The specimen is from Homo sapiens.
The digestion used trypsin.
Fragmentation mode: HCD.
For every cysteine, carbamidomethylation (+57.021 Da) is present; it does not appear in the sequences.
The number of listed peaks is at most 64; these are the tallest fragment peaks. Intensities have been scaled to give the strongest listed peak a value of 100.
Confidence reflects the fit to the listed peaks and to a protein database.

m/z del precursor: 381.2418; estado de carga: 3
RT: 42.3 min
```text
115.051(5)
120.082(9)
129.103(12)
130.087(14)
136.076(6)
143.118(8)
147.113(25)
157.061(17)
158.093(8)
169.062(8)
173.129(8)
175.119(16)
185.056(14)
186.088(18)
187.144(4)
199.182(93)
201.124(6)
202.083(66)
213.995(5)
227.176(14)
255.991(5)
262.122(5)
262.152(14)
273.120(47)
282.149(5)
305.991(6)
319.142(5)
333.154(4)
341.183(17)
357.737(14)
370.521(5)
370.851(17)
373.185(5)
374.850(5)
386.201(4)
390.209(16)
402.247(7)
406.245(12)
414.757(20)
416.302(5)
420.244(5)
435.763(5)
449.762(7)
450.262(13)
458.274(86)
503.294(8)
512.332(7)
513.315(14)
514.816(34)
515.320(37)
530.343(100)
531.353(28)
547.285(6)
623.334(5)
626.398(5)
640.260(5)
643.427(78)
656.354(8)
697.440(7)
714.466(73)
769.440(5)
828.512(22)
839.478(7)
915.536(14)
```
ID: LLSNAINRLK
Est. probability: 0.99
Alternative assignments: -
Modifications: none
Formula: C50H92N16O14
Error: +5.0 ppm
Share of listed intensity explained: 73%
Backbone bonds with an ion: 8 of 9
Measured neutral mass: 1140.704 Da
Stretches of unproven order: R8-L9
Assigned peaks:
129.103: y1-H2O
130.087: y1-NH3
147.113: y1
158.093: internal NA-CO
173.129: internal LS-CO
186.088: internal NA
199.182: a2
201.124: internal LS
202.083: internal SN
227.176: b2
273.120: internal SNA
357.737: y6(2+)
406.245: y7-NH3(2+)
414.757: y7(2+)
416.302: y3
449.762: y8-NH3(2+)
458.274: y8(2+)
512.332: y4-H2O
513.315: y4-NH3
514.816: y9(2+)
515.320: y9(2+) iso1
530.343: y4
626.398: y5-NH3
643.427: y5
697.440: y6-NH3
714.466: y6
828.512: y7
915.536: y8